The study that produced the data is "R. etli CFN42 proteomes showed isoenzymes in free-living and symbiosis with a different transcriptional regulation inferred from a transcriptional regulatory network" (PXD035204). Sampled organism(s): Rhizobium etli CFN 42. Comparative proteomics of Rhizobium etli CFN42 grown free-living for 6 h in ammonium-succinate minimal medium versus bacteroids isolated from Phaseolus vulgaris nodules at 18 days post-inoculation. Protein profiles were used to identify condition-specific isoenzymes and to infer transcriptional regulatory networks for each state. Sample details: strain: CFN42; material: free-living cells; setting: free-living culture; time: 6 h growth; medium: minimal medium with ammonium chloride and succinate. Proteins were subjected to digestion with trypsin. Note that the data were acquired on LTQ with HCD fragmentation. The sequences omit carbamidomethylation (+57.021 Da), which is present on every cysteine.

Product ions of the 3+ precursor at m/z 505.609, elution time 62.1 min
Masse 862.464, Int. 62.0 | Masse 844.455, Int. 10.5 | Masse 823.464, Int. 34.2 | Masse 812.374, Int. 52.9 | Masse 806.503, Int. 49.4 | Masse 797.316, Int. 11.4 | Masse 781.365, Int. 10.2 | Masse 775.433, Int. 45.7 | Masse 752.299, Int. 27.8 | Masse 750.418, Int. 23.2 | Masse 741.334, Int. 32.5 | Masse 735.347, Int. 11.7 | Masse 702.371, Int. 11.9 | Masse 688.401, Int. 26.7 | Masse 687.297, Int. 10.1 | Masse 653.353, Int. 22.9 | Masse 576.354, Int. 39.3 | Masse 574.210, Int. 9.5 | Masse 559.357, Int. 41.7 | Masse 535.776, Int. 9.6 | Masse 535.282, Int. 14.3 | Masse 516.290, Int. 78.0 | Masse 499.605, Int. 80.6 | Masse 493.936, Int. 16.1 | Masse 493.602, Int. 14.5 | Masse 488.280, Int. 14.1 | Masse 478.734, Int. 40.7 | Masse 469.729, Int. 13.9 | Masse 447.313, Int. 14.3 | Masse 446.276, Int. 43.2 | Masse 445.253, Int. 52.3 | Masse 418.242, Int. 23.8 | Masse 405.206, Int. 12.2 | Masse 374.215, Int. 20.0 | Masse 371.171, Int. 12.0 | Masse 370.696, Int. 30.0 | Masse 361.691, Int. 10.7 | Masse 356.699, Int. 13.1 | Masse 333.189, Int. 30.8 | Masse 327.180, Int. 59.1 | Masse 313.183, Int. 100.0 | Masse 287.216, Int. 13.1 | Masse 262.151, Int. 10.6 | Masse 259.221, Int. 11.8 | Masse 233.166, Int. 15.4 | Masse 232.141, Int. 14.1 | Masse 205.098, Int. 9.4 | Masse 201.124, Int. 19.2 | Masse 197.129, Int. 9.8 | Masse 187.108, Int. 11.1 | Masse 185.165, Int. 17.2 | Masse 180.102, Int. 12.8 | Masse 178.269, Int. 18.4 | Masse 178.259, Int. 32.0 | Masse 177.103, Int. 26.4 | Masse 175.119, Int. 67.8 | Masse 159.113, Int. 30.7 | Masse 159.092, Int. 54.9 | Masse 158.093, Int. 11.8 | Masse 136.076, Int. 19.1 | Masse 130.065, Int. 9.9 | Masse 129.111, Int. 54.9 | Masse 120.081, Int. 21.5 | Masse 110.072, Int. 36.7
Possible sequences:
1. YRVPHSSELLASR: high, 99%
Elemental formula: C66H107N21O20
Matched intensity: 43%
Backbone bonds with an ion: 9 of 12
Species: Rhizobium etli
Observed mass: 1513.805 Da
Stretches of unproven order: Y1-P4
Annotation:
Masse 862.464, Int. 62.0 y8 | Masse 844.455, Int. 10.5 y8-H2O | Masse 823.464, Int. 34.2 none | Masse 812.374, Int. 52.9 none | Masse 806.503, Int. 49.4 none | Masse 797.316, Int. 11.4 none | Masse 781.365, Int. 10.2 none | Masse 775.433, Int. 45.7 y7 | Masse 752.299, Int. 27.8 none | Masse 750.418, Int. 23.2 none | Masse 741.334, Int. 32.5 none | Masse 735.347, Int. 11.7 none | Masse 702.371, Int. 11.9 none | Masse 688.401, Int. 26.7 y6 | Masse 687.297, Int. 10.1 none | Masse 653.353, Int. 22.9 b5 | Masse 576.354, Int. 39.3 none | Masse 574.210, Int. 9.5 none | Masse 559.357, Int. 41.7 y5 | Masse 535.776, Int. 9.6 none | Masse 535.282, Int. 14.3 none | Masse 516.290, Int. 78.0 b4 | Masse 499.605, Int. 80.6 precursor-H2O(3+) | Masse 493.936, Int. 16.1 none | Masse 493.602, Int. 14.5 none | Masse 488.280, Int. 14.1 none | Masse 478.734, Int. 40.7 b8(2+) | Masse 469.729, Int. 13.9 b8-H2O(2+) | Masse 447.313, Int. 14.3 none | Masse 446.276, Int. 43.2 y4 | Masse 445.253, Int. 52.3 none | Masse 418.242, Int. 23.8 none | Masse 405.206, Int. 12.2 b7-H2O(2+) | Masse 374.215, Int. 20.0 none | Masse 371.171, Int. 12.0 none | Masse 370.696, Int. 30.0 b6(2+) | Masse 361.691, Int. 10.7 b6-H2O(2+) | Masse 356.699, Int. 13.1 none | Masse 333.189, Int. 30.8 y3 | Masse 327.180, Int. 59.1 b5(2+) | Masse 313.183, Int. 100.0 none | Masse 287.216, Int. 13.1 none | Masse 262.151, Int. 10.6 y2 | Masse 259.221, Int. 11.8 none | Masse 233.166, Int. 15.4 none | Masse 232.141, Int. 14.1 none | Masse 205.098, Int. 9.4 none | Masse 201.124, Int. 19.2 none | Masse 197.129, Int. 9.8 internal VP | Masse 187.108, Int. 11.1 none | Masse 185.165, Int. 17.2 none | Masse 180.102, Int. 12.8 none | Masse 178.269, Int. 18.4 none | Masse 178.259, Int. 32.0 none | Masse 177.103, Int. 26.4 none | Masse 175.119, Int. 67.8 y1 | Masse 159.113, Int. 30.7 none | Masse 159.092, Int. 54.9 none | Masse 158.093, Int. 11.8 y1-NH3 | Masse 136.076, Int. 19.1 immonium Y | Masse 130.065, Int. 9.9 none | Masse 129.111, Int. 54.9 none | Masse 120.081, Int. 21.5 none | Masse 110.072, Int. 36.7 immonium H